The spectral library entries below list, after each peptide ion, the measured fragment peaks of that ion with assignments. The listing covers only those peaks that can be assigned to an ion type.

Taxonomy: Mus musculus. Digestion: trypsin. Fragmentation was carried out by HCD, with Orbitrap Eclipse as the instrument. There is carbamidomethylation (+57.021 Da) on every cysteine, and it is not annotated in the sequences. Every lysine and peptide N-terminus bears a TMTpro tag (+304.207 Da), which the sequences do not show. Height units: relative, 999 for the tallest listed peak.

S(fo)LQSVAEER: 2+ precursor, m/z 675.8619
[
  (158.092,173) "y1-NH3"
  (175.119,891) "y1"
  (287.135,126) "y2-NH3"
  (304.162,999) "y2"
  (305.215,353) "whole tag"
  (420.242,171) "b1"
  (433.203,79) "y3"
  (487.215,90) "y4-NH3"
  (504.242,181) "y4"
  (505.331,78) "a2"
  (533.326,128) "b2"
  (603.308,121) "y5"
  (633.389,69) "a3"
  (661.384,281) "b3"
  (666.861,68) "precursor-H2O^2"
  (690.342,134) "y6"
  (730.406,283) "b4-H2O"
  (748.416,406) "b4"
  (818.401,107) "y7"
  (819.491,89) "a5"
  (847.484,215) "b5"
  (918.518,198) "b6"
  (931.480,83) "y8"
  (1047.565,181) "b7"
]
Match probability: 90%

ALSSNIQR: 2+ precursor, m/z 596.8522
[
  (158.092,128) "y1-NH3"
  (175.119,999) "y1"
  (286.151,204) "y2-NH3"
  (303.177,150) "y2"
  (305.214,208) "whole tag"
  (348.257,129) "a1"
  (376.251,324) "b1"
  (399.233,82) "y3-NH3"
  (402.198,100) "LSSN internal"
  (416.263,61) "y3"
  (489.335,208) "b2"
  (513.277,113) "y4-NH3"
  (576.368,132) "b3"
  (617.337,80) "y5"
  (645.389,123) "b4-H2O"
  (663.400,146) "b4"
  (704.369,110) "y6"
  (749.445,127) "a5"
  (777.442,653) "b5"
  (817.452,195) "y7"
  (890.524,99) "b6"
]
Match probability: 99%